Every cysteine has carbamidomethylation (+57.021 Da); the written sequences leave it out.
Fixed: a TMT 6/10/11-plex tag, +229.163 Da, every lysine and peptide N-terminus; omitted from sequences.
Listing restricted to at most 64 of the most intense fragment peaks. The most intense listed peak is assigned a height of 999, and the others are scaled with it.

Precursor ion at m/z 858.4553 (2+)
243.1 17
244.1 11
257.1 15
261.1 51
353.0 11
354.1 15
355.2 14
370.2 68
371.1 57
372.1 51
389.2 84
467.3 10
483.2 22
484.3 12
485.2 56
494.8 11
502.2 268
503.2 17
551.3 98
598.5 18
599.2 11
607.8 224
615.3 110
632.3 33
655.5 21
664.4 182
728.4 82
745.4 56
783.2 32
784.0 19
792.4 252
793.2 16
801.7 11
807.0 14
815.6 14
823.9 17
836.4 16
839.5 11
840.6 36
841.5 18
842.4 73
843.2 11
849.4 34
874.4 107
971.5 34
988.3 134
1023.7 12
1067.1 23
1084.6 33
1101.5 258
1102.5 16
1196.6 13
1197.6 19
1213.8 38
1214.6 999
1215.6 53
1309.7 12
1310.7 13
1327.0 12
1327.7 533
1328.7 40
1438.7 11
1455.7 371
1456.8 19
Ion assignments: 261.1 (y2 +QN) | 389.2 (y3 +Q) | 502.2 (y4 +L) | 615.3 (y5 +I) | 728.4 (y6 +L) | 842.4 (y7 +N) | 632.3 (b4) | 745.4 (b5 +L) | 874.4 (b6 +E) | 988.3 (b7 +N) | 1101.5 (b8 +L) | 1214.6 (b9 +I) | 1327.7 (b10 +L) | 1455.7 (b11 +Q) | 370.2 (b2-H2O) | 849.4 (precursor-H2O^2+) | 843.2 (y7 M+1) | 1102.5 (b8 M+1) | 1215.6 (b9 M+1) | 1456.8 (b11 M+1)
Likeliest peptide: SADELENLILQQN
Probability correct: 99%
Other candidates: none
Modifications: only the fixed ones; Formula: C70[13C]4H123N18[15N]O27; Theoretical neutral mass: 1714.8940 Da; Mass error: +1.2 ppm; Matched intensity: 68%; Bond coverage: 8 of 12

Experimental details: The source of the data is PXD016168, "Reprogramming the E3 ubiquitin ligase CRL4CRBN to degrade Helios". Origin (species): Homo sapiens. Recorded for this sample: run type: fraction series; strain: Jurkat; material: cells; health: T-cell acute lymphoblastic leukemia cell line; time: 4 hours; tmt channels: vehicle (DMSO) x3, ALV1 1 µM, ALV2 1 µM; fraction: 5. Protease used: trypsin. MS/MS on Orbitrap Fusion Lumos, fragmentation by CID. Expect fragment mass errors of up to 0.5 m/z.